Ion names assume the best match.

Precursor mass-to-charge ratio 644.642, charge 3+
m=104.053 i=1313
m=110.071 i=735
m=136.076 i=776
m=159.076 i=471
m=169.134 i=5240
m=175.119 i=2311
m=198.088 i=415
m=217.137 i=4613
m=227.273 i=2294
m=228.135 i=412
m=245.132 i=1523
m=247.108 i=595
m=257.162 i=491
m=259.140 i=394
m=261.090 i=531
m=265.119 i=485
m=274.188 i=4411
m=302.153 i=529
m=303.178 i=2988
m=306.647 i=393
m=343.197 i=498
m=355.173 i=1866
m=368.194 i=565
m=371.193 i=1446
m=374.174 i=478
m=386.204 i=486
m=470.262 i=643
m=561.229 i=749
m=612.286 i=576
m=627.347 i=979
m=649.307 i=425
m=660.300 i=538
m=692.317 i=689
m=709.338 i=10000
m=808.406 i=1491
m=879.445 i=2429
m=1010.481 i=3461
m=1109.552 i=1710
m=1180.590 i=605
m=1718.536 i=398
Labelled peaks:
imm M 104.053
imm H 110.071
imm Y 136.076
internal GT 159.076
y1 175.119
a2 217.137
internal GAV 228.135
b2 245.132
internal ME 261.090
internal AVM 302.153
y2 303.178
y5++ 306.647
y6++ 355.173
b3 374.174
y5 612.286
y6-NH3 692.317
y6 709.338
y7 808.406
y8 879.445
y9 1010.481
y10 1109.552
y11 1180.590
Best match: LMEYGTGAVMAVPGHDQR [0.99]
PTMs: none
Chemical formula: C82H130N24O26S2
Calculated monoisotopic mass: 1930.9030 Da
Explained intensity: 65%
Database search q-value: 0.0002
Residues whose order the peaks leave open: L1-M2, Y4-G7, G14-D16

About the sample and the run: Digestion protease: trypsin. Fragmentation technique: HCD.